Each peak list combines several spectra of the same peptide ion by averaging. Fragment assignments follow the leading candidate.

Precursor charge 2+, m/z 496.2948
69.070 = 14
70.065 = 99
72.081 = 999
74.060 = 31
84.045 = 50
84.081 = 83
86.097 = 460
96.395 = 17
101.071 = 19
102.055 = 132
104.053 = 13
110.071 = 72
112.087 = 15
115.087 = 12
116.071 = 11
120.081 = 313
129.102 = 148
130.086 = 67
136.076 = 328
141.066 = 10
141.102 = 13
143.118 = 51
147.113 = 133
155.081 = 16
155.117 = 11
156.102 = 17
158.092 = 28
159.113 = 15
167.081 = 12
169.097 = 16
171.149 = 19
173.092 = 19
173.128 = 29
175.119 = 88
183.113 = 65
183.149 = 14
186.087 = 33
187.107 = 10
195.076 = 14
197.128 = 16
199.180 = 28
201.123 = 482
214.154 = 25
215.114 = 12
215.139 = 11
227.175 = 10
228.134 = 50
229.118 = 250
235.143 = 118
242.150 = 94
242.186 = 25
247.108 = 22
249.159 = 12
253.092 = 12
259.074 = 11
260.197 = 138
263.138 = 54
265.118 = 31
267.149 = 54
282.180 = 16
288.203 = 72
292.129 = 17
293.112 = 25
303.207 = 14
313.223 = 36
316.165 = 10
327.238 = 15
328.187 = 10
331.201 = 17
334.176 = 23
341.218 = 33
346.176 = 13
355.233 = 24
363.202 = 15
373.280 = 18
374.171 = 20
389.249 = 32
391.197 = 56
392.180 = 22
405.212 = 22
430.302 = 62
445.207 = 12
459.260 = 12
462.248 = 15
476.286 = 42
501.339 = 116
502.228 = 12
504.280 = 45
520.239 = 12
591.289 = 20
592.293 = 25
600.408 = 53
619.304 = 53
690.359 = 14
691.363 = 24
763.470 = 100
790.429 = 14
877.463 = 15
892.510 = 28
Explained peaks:
| m/z | ion |
|---|---|
| 72.08 | Imm-V |
| 201.12 | a2 |
| 86.10 | Imm-L/I |
| 136.08 | Imm-Y |
| 229.12 | b2 |
| 129.10 | y1-H2O |
| 260.20 | y2 |
| 147.11 | y1 |
| 102.06 | Imm-E |
| 235.14 | internal YV-CO |
| 501.34 | y5 |
| 763.47 | y7 |
| 242.15 | internal AGI |
| 84.08 | Imm-K-NH3 |
| 130.09 | y1-NH3 |
| 430.30 | y4 |
| 391.20 | internal YVAG |
| 263.14 | internal YV |
| 600.41 | y6 |
| 619.30 | b6 |
| 228.13 | internal VAG |
| 84.05 | Imm-E-H2O |
| 341.22 | internal VAGI |
| 265.12 | internal EY-CO |
| 199.18 | internal IL-CO |
| 892.51 | y8 |
| 293.11 | internal EY |
| 242.19 | y2-H2O |
| 355.23 | internal AGIL |
| 334.18 | internal YVA |
| 392.18 | b3 |
| 374.17 | b3-H2O |
| 373.28 | y3 |
| 227.18 | internal IL |
Assignment: VEYVAGILK - 0.99
Molecular formula: C47H78N10O13 | Calculated monoisotopic mass: 990.5750 Da | Explained intensity: 70% | Residues the ladder does not order: none

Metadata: Species sampled: Escherichia coli. The fragments were produced by HCD.